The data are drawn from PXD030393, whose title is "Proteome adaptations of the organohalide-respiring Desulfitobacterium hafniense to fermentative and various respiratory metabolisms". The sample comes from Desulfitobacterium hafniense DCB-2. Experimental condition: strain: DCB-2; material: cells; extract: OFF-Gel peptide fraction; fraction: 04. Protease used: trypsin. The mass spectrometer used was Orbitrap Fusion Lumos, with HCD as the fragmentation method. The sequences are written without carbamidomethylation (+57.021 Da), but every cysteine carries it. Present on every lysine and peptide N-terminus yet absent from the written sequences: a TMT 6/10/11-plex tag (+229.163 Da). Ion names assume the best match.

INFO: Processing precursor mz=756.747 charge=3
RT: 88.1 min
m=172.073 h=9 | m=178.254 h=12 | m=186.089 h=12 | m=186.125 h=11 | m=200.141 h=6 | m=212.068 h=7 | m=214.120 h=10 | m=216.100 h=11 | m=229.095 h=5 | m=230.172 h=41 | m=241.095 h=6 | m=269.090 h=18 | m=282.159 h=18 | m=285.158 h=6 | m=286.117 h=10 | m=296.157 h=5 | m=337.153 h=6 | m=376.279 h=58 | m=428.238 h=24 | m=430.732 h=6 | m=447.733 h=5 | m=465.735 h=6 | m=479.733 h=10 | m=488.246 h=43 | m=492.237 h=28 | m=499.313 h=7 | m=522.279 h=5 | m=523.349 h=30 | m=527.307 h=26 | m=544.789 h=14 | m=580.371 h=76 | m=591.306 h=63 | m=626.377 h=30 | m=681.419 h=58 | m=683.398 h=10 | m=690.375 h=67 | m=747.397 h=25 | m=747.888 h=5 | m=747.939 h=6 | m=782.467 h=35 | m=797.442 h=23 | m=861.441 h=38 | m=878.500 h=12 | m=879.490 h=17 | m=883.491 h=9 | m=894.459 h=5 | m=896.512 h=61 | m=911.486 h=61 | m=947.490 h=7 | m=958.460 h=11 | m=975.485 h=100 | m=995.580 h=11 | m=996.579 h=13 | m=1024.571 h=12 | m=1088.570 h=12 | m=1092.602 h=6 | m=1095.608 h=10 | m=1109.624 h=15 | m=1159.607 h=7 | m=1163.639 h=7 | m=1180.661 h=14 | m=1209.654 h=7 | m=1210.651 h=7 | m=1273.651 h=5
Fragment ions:
376.279 → y(1) +K
523.349 → y(2) +F
580.371 → y(3) +G
681.419 → y(4) +T
782.467 → y(5) +T
896.512 → y(6) +N
995.580 → y(7) +V
1109.624 → y(8) +N
1180.661 → y(9) +A
492.237 → b(2) +M[+15.9949]D
591.306 → b(3) +V
690.375 → b(4) +V
747.397 → b(5) +G
861.441 → b(6) +N
975.485 → b(7) +N
1088.570 → b(8) +I
1159.607 → b(9) +A
1273.651 → b(10) +N
878.500 → y(6)-H2O
879.490 → y(6)-NH3
1092.602 → y(8)-NH3
1163.639 → y(9)-NH3
428.238 → b(2)-CH4SO
527.307 → b(3)-CH4SO
626.377 → b(4)-CH4SO
683.398 → b(5)-CH4SO
797.442 → b(6)-CH4SO
911.486 → b(7)-CH4SO
958.460 → b(7)-NH3
1024.571 → b(8)-CH4SO
1095.608 → b(9)-CH4SO
1209.654 → b(10)-CH4SO
947.490 → a(7)
172.073 → internal-GN
186.089 → internal-AN
186.125 → internal-NV-CO
214.120 → internal-NV
216.100 → internal-NT
229.095 → internal-NN
285.158 → internal-ANV
286.117 → internal-GNN
230.172 → cleaved tag
996.579 → y(7) 13C
1210.651 → b(10)-CH4SO 13C
Rank 1: M[+15.9949]DVVGNNIANVNTTGFK [99%]
Mods: oxidation on M1 | Monoisotopic mass: 2267.1986 Da | Matched intensity: 85% | From protein: Flagellar hook protein FlgE (Dhaf_4124, B8FTP1) | Position in protein: 19-35 | Taxon: Desulfitobacterium hafniense | Precursor neutral mass: 2267.219 Da